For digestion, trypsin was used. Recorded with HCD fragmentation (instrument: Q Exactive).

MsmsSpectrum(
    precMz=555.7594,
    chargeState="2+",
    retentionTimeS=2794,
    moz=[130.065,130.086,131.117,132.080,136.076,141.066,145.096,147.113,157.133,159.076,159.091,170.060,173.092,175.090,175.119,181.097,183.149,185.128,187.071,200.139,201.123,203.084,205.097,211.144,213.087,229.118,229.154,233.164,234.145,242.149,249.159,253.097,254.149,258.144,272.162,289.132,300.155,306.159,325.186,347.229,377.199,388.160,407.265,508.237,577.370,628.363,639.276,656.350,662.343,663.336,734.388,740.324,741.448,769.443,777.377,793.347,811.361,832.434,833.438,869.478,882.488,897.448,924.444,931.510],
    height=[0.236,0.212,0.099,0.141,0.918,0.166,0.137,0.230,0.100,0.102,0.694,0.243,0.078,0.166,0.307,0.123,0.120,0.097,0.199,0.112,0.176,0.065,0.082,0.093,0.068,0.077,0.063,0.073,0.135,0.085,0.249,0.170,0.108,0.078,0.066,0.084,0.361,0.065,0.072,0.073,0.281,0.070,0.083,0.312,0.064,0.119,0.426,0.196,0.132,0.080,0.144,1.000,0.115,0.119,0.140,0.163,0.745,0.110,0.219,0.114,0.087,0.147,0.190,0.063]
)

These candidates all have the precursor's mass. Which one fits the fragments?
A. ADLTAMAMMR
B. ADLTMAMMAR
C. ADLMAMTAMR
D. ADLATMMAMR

Final answer: D, ADLATMMAMR. The matched b and y ions number 8 for A, 7 for B, 7 for C and 10 for D.

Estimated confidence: firm, 99%
What each peak is:
ion	m/z
y1	175.119
y2	306.159
y3	377.199
y4	508.237
y5	639.276
y6	740.324
y7	811.361
y8	924.444
b2	187.071
b3	300.155
y2-NH3	289.132
y7-H2O	793.347
a2	159.076
a3	272.162